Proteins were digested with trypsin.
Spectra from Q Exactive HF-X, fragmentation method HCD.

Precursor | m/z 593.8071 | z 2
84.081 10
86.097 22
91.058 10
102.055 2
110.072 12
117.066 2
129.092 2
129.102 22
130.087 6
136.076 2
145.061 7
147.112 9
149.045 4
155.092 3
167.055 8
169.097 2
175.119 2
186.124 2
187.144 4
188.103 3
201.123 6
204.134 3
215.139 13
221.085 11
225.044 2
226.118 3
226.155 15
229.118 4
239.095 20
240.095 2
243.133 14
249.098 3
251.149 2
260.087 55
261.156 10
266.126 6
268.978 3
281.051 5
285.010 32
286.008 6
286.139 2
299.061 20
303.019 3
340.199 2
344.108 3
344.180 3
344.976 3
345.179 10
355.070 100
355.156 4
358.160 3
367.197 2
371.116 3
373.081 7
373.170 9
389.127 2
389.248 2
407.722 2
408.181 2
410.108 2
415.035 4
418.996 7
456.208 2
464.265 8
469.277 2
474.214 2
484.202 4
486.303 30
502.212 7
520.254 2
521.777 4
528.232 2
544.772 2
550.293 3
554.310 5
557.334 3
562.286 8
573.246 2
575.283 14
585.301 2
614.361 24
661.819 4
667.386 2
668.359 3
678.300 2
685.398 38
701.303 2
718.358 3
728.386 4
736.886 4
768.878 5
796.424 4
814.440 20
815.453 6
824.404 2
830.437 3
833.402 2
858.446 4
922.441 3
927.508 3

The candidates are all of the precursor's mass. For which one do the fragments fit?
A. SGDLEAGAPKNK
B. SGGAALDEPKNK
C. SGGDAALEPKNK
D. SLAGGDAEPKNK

Choice A (SGDLEAGAPKNK).

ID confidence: confident
Identified fragments: y1 = 147.112 | y2 = 261.156 | y3 = 389.248 | y4 = 486.303 | y5 = 557.334 | y6 = 614.361 | y7 = 685.398 | y8 = 814.440 | y8++ = 407.722 | y9 = 927.508 | y9++ = 464.265 | y10++ = 521.777 | y11++ = 550.293 | b2 = 145.061 | b3 = 260.087 | b4 = 373.170 | b5 = 502.212 | b6 = 573.246 | b8 = 701.303 | y1-H2O = 129.102 | y1-NH3 = 130.087 | y4-NH3 = 469.277 | y8-H2O = 796.424 | b4-H2O = 355.156 | b5-H2O = 484.202 | a2 = 117.066 | a4 = 345.179 | a5 = 474.214 | p-NH3++ = 585.301 | GAP internal = 226.118 | GDL internal = 286.139 | PKN internal = 340.199 | DLE internal = 358.160 | Imm-K-NH3 = 84.081 | Imm-L/I = 86.097 | Imm-E = 102.055